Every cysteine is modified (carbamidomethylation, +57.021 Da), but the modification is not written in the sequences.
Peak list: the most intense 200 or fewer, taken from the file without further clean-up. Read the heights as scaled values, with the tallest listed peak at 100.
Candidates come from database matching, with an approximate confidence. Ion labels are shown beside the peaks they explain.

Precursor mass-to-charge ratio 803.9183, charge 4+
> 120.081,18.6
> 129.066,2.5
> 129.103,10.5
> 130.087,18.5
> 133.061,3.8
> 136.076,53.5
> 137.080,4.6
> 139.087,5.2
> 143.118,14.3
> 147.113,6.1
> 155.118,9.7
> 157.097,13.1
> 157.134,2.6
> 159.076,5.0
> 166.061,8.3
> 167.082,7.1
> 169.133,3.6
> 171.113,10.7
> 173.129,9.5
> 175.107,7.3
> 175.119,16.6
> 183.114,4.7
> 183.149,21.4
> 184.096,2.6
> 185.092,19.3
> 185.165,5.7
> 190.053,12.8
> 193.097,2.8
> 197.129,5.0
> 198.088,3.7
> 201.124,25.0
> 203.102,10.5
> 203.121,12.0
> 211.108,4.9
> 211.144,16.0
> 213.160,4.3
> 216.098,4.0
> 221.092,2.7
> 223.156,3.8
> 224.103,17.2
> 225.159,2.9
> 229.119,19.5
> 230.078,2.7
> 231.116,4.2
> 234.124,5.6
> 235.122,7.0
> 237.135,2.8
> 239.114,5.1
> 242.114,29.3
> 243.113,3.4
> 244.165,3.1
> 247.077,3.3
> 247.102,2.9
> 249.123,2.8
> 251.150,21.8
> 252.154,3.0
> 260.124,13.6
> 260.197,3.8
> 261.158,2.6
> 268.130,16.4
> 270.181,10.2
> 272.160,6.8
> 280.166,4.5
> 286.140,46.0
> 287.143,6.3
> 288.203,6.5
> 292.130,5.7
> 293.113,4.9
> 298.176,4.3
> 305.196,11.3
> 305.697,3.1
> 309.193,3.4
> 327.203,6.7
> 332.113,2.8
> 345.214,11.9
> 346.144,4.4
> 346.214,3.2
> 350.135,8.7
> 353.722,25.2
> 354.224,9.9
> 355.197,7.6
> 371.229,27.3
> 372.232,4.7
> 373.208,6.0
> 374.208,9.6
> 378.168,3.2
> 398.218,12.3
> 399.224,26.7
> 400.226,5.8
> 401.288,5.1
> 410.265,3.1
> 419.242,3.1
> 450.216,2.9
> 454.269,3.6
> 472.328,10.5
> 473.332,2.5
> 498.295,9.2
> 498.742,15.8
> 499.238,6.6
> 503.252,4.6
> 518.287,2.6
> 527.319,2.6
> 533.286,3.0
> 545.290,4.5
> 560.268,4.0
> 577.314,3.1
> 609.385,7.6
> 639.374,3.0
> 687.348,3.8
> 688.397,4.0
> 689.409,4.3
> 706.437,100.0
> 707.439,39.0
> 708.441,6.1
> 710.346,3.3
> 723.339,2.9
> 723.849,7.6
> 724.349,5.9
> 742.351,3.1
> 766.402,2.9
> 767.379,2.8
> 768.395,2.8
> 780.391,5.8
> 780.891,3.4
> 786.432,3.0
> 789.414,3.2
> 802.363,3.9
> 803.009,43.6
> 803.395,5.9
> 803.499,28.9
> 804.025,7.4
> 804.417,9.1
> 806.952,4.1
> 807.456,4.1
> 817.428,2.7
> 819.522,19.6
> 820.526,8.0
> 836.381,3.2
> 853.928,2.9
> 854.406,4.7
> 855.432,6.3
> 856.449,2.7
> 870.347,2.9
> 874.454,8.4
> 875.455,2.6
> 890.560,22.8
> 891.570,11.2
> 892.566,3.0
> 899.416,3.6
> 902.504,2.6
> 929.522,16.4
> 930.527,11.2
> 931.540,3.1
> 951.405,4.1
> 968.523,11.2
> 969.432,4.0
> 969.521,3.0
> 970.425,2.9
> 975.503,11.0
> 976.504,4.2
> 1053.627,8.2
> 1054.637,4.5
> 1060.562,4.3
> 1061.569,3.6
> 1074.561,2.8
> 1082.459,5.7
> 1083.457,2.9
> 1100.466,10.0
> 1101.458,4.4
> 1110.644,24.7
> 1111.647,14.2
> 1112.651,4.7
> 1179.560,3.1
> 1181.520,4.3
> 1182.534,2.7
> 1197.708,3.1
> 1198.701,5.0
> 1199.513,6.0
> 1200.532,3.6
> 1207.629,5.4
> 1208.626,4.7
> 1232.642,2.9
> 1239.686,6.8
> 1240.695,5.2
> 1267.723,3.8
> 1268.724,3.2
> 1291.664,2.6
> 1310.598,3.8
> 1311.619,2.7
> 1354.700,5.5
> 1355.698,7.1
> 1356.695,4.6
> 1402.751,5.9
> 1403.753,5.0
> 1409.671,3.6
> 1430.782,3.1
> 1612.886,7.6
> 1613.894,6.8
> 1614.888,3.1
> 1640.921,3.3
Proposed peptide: none found

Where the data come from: Sample species: Homo sapiens. Sample conditions: strain: Panc-1; material: pancreatic ductal adenocarcinoma cells; treatment: pull-down with bait Flag-PAI-1; extract: anti-Flag immunoprecipitate. Proteolysis was carried out with trypsin. Acquisition details: instrument Q Exactive Plus, fragmentation HCD.